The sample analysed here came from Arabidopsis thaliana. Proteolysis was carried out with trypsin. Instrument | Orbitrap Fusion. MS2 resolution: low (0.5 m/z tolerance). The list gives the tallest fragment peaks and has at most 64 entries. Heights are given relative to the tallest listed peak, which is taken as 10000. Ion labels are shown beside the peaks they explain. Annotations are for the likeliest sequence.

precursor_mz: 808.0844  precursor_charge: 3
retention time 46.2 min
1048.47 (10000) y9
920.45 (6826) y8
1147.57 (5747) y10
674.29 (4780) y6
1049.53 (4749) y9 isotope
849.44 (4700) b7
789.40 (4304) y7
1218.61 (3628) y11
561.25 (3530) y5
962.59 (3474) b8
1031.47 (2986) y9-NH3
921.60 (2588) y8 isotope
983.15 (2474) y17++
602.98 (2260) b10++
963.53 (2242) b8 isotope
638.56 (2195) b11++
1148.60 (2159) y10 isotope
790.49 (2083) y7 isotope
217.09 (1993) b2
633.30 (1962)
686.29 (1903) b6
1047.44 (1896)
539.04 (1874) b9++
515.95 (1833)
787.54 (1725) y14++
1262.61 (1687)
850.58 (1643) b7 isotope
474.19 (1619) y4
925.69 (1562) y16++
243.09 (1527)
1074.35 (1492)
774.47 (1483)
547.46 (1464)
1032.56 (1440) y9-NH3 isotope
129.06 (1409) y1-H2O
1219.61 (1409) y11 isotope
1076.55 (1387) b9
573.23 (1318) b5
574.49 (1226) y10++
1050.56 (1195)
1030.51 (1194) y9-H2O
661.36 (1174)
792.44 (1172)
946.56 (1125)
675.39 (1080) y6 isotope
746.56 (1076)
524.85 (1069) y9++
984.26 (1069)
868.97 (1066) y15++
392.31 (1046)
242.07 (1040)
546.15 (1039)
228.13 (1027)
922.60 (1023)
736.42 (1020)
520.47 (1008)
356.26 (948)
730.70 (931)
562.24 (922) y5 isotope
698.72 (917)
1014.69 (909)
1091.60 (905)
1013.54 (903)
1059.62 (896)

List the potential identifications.
  SELKDLYINQAVQMDISGNRK, 99%